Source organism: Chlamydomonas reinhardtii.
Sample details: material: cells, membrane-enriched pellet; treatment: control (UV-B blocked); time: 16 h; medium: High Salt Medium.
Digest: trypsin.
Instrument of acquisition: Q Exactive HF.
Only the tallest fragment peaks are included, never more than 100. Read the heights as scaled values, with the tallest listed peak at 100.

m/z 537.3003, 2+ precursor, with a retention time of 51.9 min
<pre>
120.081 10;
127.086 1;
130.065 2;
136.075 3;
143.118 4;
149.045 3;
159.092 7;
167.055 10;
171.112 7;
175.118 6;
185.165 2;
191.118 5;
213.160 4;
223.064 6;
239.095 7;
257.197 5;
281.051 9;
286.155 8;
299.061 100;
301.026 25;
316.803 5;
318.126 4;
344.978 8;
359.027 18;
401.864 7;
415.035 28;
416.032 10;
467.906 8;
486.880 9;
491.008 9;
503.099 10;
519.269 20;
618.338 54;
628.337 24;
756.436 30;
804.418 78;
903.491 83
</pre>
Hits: {"AVVWVLAC[Carbamidomethyl]R": 0.99}
Mods: carbamidomethylation on C8
Chemical formula: C49H80N14O11S
Calculated monoisotopic mass: 1072.5852 Da
Bonds covered: 5 of 8
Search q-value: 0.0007
Protein match: Uncharacterized protein (CHLRE_12g558600v5, A0A2K3D5P3)
Species: Chlamydomonas reinhardtii
Order taken from the database: A1-V2, L6-C8
Peaks accounted for: 175.118 [y1], 519.269 [y4], 618.338 [y5], 804.418 [y6], 903.491 [y7], 171.112 [b2], 318.126 [y2-NH3], 143.118 [a2], 185.165 [VL-CO internal], 213.160 [VL internal], 286.155 [VW internal], 159.092 [imm. W]